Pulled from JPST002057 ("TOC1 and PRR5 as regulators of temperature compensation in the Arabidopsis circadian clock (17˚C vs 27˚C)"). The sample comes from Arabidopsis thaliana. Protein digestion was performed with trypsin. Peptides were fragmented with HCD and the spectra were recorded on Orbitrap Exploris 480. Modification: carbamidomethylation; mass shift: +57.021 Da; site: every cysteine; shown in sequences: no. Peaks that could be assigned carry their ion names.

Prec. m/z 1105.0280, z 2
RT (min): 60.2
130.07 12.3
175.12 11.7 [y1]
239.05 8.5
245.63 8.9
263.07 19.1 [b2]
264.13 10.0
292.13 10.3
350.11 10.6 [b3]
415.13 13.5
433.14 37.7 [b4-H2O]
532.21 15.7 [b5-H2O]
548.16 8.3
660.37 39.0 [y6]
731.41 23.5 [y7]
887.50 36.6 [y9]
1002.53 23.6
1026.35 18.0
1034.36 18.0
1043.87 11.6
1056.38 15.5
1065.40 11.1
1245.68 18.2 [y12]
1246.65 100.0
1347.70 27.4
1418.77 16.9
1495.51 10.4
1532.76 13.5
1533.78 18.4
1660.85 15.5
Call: DM[+15.9949]STVQNATPFNGVAPSTTVR
Assignment confidence: probable, 90%
Formula: C92H149N27O34S
Error: -3.0 ppm
Explained intensity: 36%
Measured neutral mass: 2208.041 Da
Residues the ladder does not order: D1-M2, T4-T9, P10-N12, G13-V14, P16-V20